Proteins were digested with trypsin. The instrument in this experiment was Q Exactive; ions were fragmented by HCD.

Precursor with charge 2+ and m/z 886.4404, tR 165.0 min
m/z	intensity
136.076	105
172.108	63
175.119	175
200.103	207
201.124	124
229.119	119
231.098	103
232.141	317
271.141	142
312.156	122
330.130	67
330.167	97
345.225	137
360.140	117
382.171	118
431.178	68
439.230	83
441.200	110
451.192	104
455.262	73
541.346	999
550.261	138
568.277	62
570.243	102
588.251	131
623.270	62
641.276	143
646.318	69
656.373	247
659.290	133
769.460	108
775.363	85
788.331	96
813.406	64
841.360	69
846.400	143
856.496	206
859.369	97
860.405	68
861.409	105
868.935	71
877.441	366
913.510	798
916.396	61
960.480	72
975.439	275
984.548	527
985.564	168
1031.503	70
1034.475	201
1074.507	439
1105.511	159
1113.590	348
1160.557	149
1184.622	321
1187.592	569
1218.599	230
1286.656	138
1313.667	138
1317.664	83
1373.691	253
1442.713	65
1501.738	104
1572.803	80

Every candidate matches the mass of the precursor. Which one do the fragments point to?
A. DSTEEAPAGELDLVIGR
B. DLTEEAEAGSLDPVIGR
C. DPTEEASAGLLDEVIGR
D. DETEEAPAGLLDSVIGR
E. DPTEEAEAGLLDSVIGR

B, which is DLTEEAEAGSLDPVIGR.

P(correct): 0.99
Matched peaks: 175.119 is y1 | 201.124 is a2 | 229.119 is b2 | 231.098 is int. TE | 232.141 is y2 | 312.156 is b3-H2O | 330.130 is int. EEA | 330.167 is b3 | 345.225 is y3 | 360.140 is int. TEE | 431.178 is int. TEEA | 441.200 is b4-H2O | 541.346 is y5 | 570.243 is b5-H2O | 588.251 is b5 | 641.276 is b6-H2O | 656.373 is y6 | 659.290 is b6 | 769.460 is y7 | 788.331 is b7 | 841.360 is b8-H2O | 856.496 is y8 | 859.369 is b8 | 877.441 is precursor-H2O^2 | 913.510 is y9 | 916.396 is b9 | 984.548 is y10 | 1113.590 is y11 | 1184.622 is y12 | 1313.667 is y13 | 1442.713 is y14
Probably co-isolated: QAAQSVIVEAEQEVDR, 2+, precursor 886.45. Ions: 200.103 is b2 | 271.141 is b3 | 646.318 is y5 | 775.363 is y6 | 846.400 is y7 | 975.439 is y8 | 1074.507 is y9 | 1187.592 is y10 | 1286.656 is y11 | 1373.691 is y12